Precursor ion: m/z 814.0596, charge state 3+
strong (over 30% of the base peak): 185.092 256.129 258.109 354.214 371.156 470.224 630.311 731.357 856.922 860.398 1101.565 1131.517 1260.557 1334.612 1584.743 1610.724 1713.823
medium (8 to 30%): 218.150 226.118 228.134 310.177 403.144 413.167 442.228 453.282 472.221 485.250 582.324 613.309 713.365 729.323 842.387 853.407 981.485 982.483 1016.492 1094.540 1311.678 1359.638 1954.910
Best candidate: [+42.0106]-AAADVQMPQKVENGVETPAEDAK
Certainty: 90%
Mods: acetylation on the N-terminus; Chemical formula: C102H166N28O39S; Calculated monoisotopic mass: 2439.1588 Da; Share of listed intensity explained: 57%; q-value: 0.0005; Organism: Nematostella vectensis
Explained peaks: [(218.15, "y2"), (630.31, "y6"), (731.36, "y7"), (860.40, "y8"), (1016.49, "y10"), (185.09, "b2"), (256.13, "b3"), (371.16, "b4"), (470.22, "b5"), (729.32, "b7"), (842.39, "y8-18"), (228.13, "a3"), (442.23, "a5"), (226.12, "PQ internal"), (258.11, "AAD internal"), (354.21, "PQK internal"), (413.17, "PAED internal"), (453.28, "PQKV internal"), (485.25, "MPQK internal"), (582.32, "PQKVE internal")]

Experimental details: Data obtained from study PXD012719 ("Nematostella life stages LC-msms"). organism=Nematostella vectensis. The digesting enzyme was trypsin. Acquisition was done on Q Exactive. Fragment m/z values are singly charged equivalents where a charge could be assigned, and as recorded otherwise.